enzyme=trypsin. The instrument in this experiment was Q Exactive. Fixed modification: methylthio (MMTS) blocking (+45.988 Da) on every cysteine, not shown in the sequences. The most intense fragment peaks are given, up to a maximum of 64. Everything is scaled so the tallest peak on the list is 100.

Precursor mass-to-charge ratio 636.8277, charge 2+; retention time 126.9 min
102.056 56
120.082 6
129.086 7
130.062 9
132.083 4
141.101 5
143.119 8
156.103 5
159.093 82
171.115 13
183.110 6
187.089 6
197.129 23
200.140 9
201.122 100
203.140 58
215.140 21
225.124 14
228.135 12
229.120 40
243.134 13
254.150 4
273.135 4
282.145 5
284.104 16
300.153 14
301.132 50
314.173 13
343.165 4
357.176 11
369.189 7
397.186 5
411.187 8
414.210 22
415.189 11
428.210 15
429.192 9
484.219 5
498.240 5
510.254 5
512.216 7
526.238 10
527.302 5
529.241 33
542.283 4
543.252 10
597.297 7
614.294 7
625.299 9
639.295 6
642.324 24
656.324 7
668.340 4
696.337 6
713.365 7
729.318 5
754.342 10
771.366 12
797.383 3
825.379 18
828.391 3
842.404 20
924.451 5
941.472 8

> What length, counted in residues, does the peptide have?
Number of residues: 11.

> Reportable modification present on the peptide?
None to report.

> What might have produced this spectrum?
  DIWNIEAVEIA, 99%

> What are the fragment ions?
102.06 imm(E)
143.12 int. AV-CO
159.09 imm(W)
171.12 int. AV
200.14 int. NI-CO
201.12 a2+
203.14 y2+
215.14 int. IE-CO
225.12 int. IE-H2O
228.14 int. NI
229.12 b2+
243.13 int. IE
273.14 int. WN-CO
282.15 int. EAV-H2O
300.15 int. EAV
301.13 int. WN
314.17 y3-H2O+
357.18 int. NIE
397.19 b3-H2O+
512.22 b4-NH3+
529.24 b4+
625.30 b5-NH3+
642.32 b5+
754.34 b6-NH3+
771.37 b6+
825.38 b7-NH3+
842.40 b7+
924.45 b8-NH3+
941.47 b8+